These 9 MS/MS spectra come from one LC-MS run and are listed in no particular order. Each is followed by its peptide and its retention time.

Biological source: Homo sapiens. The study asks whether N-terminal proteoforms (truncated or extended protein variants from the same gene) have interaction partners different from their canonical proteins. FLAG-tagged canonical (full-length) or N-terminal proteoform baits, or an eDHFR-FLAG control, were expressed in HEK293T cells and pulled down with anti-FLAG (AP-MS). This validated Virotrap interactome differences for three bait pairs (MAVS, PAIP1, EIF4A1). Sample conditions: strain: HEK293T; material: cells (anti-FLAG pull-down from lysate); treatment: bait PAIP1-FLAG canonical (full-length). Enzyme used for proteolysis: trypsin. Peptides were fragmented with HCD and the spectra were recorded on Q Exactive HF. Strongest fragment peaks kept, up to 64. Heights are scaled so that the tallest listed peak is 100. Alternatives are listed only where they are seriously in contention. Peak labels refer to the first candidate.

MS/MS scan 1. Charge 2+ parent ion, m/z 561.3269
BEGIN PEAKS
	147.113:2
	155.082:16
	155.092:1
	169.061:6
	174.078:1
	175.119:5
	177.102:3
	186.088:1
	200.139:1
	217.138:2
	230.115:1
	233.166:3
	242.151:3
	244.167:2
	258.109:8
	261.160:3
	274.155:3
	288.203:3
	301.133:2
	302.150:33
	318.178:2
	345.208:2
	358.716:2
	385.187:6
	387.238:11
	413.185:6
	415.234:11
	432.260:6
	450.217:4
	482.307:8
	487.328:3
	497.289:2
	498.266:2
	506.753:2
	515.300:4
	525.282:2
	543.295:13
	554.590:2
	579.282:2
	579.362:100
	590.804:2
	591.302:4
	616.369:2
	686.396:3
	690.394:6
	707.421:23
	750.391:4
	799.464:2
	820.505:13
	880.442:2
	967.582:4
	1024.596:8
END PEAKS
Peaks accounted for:
155.082,b2
175.119,y1
233.166,int FL-28
242.151,int LQ
261.160,int FL
274.155,a3
288.203,y2
302.150,b3
387.238,a4
415.234,b4
482.307,y4
515.300,a5
525.282,b5-18
543.295,b5
579.362,y5
690.394,y6-17
707.421,y6
820.505,y7
967.582,y8
1024.596,y9
Likeliest peptide: PGFLQPPPLR - almost certain
Recorded at 69.9 min

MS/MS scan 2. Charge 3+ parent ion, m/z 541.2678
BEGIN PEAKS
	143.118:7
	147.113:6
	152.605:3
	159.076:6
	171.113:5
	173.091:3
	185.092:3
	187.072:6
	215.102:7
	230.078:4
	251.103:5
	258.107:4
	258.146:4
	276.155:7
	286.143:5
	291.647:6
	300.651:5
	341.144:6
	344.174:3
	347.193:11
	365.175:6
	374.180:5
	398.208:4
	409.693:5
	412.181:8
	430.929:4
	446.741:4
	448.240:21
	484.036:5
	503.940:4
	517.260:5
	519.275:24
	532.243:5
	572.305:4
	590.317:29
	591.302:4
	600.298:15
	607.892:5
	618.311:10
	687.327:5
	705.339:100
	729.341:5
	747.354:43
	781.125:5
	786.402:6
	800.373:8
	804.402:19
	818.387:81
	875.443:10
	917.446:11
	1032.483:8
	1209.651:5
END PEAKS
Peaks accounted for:
143.118,int AV-28
147.113,y1
159.076,int GE-28
171.113,int AV
173.091,int AT
187.072,int GE
215.102,int VD
258.107,int DAA
258.146,y2-18
276.155,y2
300.651,b6-18^2
344.174,y7-18^2
347.193,y3
365.175,b7-18^2
374.180,b7^2
398.208,b4-18
409.693,b8^2
448.240,y4
517.260,b5
519.275,y5
572.305,y6-18
590.317,y6
600.298,b6-18
618.311,b6
687.327,y7-18
705.339,y7
729.341,b7-18
747.354,b7
786.402,y8-18
800.373,b8-18
804.402,y8
818.387,b8
875.443,y9
917.446,b9
1032.483,b10
Likeliest peptide: KGETTTEAVDAATAEK - almost certain
Recorded at 38.4 min

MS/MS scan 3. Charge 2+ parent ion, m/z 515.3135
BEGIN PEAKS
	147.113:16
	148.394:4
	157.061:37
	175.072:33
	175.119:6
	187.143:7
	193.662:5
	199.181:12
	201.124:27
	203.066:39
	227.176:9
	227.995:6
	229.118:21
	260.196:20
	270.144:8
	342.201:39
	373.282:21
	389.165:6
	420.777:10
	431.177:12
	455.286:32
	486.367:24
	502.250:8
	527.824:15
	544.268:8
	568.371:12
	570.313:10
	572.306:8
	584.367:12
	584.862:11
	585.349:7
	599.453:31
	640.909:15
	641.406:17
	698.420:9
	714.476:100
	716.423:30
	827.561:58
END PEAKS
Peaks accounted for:
147.113,y1
175.072,a2
199.181,int II-28
201.124,int DI-28
203.066,b2
227.176,int II
229.118,int DI
260.196,y2
342.201,int IDI
373.282,y3
431.177,b4
455.286,int IDII
486.367,y4
544.268,b5
599.453,y5
714.476,y6
827.561,y7
Likeliest peptide: SDIDIILLK - almost certain
Recorded at 77.6 min

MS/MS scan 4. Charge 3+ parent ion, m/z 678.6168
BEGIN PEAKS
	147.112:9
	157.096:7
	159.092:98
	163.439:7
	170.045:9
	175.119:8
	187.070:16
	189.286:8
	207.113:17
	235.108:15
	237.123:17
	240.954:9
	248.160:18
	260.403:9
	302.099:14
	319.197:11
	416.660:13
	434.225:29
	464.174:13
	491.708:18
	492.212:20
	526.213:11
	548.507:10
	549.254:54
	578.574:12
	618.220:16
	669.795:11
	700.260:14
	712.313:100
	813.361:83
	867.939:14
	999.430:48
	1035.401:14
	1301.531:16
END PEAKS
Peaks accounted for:
147.112,y1
157.096,int GV
159.092,imm. W
187.070,int GE
207.113,a2
235.108,b2
248.160,y2
302.099,int DGE
319.197,y3
434.225,y4
464.174,b4
491.708,y8-17^2
492.212,y8-17^2 M+1
549.254,y5
618.220,b6-17
712.313,y6
813.361,y7
999.430,y8
1035.401,b10
Likeliest peptide: YANDNGVDGEWTYDDATK - almost certain
Recorded at 53.7 min

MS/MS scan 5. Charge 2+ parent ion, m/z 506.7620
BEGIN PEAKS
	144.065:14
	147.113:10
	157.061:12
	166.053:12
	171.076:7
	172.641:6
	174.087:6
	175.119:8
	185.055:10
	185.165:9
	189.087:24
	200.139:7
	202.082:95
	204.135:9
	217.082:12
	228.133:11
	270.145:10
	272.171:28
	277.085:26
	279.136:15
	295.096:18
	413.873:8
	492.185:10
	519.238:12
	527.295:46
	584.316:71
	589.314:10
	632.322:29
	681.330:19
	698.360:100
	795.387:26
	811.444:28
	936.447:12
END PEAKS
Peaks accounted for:
174.087,a2
175.119,y1
185.055,b2-17
200.139,int NI-28
202.082,b2
228.133,int NI
272.171,y2
527.295,y5
584.316,y6
681.330,y7-17
698.360,y7
811.444,y8
Likeliest peptide: SNINGPGTPR - almost certain
Recorded at 30.1 min

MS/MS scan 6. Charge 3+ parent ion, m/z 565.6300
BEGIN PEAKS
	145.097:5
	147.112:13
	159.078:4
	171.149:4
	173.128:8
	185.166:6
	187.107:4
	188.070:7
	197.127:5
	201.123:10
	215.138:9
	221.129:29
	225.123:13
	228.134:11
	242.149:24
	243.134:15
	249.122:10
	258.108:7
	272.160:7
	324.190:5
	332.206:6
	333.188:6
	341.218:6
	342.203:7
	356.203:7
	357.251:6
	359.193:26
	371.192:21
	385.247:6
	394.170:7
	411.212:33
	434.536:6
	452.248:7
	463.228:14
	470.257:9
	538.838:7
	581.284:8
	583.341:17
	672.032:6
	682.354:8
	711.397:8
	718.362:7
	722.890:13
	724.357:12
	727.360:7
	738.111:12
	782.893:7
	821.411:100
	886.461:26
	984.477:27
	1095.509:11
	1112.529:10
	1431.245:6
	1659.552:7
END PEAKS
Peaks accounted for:
147.112,y1
197.127,int PV
215.138,int EL-28
225.123,b2-17
228.134,int VQ
242.149,b2
243.134,int EL
258.108,int QE
324.190,int ELV-18
341.218,int LVQ
342.203,int ELV
359.193,y3
371.192,b3
411.212,y7^2
463.228,int PVEH
470.257,int QELV
583.341,b5
711.397,b6
718.362,y12-18^2
724.357,y6
727.360,y12^2
782.893,y13-17^2
821.411,y7
984.477,y8
1095.509,y9-17
1112.529,y9
Likeliest peptide: LQELVQYPVEHPDK - almost certain
Recorded at 56.4 min

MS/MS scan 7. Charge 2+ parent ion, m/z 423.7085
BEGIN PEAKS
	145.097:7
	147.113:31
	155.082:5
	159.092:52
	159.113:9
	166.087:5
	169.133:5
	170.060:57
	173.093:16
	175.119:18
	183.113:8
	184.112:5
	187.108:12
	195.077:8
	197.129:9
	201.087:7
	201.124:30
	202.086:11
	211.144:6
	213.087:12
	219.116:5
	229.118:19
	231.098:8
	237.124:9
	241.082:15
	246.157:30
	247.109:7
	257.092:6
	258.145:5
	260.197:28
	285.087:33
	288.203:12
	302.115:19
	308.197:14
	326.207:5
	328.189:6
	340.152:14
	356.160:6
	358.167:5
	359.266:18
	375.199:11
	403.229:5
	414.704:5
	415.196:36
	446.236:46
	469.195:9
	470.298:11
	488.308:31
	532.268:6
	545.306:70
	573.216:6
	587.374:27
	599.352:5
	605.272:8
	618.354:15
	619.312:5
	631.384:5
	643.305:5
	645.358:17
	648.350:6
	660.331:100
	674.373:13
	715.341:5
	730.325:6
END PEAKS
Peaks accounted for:
159.092,imm. W
175.119,y1
246.157,y2
302.115,b2
375.199,y3
414.704,precursor-18^2
415.196,precursor-17^2
446.236,y4
545.306,y5
643.305,y6-17
660.331,y6
Likeliest peptide: WDVAEAR - almost certain
Recorded at 41.9 min

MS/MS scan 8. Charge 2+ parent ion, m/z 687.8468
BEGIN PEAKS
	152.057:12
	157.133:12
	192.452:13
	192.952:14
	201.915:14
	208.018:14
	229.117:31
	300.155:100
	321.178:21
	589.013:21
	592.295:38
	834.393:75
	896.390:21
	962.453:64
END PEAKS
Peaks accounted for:
229.117,b2
300.155,b3
321.178,y3
592.295,y6
834.393,y8
962.453,y9
Likeliest peptide: LDALQNQAEASSK - almost certain
Recorded at 38.7 min

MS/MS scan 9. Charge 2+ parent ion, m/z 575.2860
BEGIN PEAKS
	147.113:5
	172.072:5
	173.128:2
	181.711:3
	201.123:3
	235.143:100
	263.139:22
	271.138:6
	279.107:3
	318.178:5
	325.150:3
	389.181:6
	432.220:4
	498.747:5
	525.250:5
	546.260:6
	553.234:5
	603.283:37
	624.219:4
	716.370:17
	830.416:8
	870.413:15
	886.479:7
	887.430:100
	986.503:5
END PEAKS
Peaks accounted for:
147.113,y1
172.072,int GN
235.143,a2
263.139,b2
271.138,int VGN
318.178,y3
432.220,y4
546.260,y5
603.283,y6
716.370,y7
830.416,y8
870.413,y9-17
887.430,y9
986.503,y10
Likeliest peptide: YVGNLGNNGNK - almost certain
Recorded at 31.3 min